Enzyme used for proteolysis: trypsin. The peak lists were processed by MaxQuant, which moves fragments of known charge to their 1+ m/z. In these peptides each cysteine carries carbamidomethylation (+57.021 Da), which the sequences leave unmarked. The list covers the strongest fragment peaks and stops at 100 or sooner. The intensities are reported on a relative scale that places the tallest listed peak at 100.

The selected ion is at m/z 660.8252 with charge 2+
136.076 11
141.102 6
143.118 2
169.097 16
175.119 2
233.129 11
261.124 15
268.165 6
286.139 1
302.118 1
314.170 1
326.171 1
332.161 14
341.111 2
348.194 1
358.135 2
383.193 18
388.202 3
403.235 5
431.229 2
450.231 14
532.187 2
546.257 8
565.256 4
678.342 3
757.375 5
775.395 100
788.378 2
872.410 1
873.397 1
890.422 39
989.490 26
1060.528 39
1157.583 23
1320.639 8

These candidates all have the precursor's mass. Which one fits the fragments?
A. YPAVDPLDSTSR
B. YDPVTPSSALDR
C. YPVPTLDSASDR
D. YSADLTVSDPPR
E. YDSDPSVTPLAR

The answer is A, YPAVDPLDSTSR.

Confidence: 0.99
Fragment matches: 136.076 [imm Y], 141.102 [int. PA-CO], 169.097 [int. PA], 175.119 [y1], 233.129 [a2], 261.124 [b2], 268.165 [int. PAV], 286.139 [int. AVD], 326.171 [int. DPL], 332.161 [b3], 383.193 [int. PAVD], 388.202 [y7++], 403.235 [a4], 431.229 [b4], 450.231 [y4], 546.257 [b5], 565.256 [y5], 678.342 [y6], 775.395 [y7], 872.410 [y8-H2O], 873.397 [y8-NH3], 890.422 [y8], 989.490 [y9], 1060.528 [y10], 1157.583 [y11], 1320.639 [parent]